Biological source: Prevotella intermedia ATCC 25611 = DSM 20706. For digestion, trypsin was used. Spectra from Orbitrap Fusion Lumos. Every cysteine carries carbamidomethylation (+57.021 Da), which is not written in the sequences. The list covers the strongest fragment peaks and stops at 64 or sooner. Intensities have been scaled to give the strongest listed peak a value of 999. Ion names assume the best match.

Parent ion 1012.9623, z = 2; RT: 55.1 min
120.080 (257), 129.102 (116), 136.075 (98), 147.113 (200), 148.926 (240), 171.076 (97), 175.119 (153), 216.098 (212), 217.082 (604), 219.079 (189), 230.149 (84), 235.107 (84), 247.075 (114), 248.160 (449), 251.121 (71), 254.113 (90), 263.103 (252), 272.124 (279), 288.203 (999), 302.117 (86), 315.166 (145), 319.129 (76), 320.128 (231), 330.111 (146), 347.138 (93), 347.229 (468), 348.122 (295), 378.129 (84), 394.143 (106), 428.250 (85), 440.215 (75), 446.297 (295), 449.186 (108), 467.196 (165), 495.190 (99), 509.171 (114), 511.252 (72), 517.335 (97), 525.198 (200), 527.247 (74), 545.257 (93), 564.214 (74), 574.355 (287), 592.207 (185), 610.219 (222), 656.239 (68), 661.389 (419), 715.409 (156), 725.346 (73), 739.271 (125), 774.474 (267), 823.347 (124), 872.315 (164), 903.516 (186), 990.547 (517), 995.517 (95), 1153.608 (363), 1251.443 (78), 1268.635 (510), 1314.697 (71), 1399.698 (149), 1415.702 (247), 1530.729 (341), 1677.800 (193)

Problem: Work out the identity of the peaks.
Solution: b2 217.082 | y10 990.547 | y12 1268.635 | y3 347.229 | y2 248.160 | y7 661.389 | y11 1153.608 | y14 1530.729 | y4 446.297 | b3 348.122 | y6 574.355 | y8 774.474 | immonium F 120.080 | internal FD 263.103 | y13 1415.702 | a3 320.128 | b5 610.219 | internal SGA 216.098 | y1 147.113 | internal FDFD 525.198 | y15 1677.800 | internal N[Deamidated]M-CO 219.079 | y9 903.516 | b5-H2O 592.207 | a4 467.196 | b7 872.315 | b3-H2O 330.111 | internal SGAV 315.166 | b6-H2O 739.271 | y1-H2O 129.102 | internal N[Deamidated]M 247.075 | internal N[Deamidated]MFD 509.171 | internal N[Deamidated]MF 394.143 | b4 495.190 | immonium Y 136.075 | y5 517.335 | y2-H2O 230.149 | internal FD-CO 235.107 | internal DFD 378.129 | b10 1251.443

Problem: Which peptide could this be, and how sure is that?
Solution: TN[Deamidated]MFDFDYSELSGAVVTK
Est. probability: 0.95
Alternative assignments: -

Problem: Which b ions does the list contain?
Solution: b2, b3, b4, b5, b7 and b10.

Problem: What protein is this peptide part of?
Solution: SusC/RagA family protein (CUB97_06180, A0A2M8M9J5), residues 600 to 617.

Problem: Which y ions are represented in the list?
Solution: y1, y2, y3, y4, y5, y6, y7, y8, y9, y10, y11, y12, y13, y14 and y15.

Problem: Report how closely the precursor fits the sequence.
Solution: Compared with the calculated m/z (1012.9615), the error amounts to +0.8 ppm.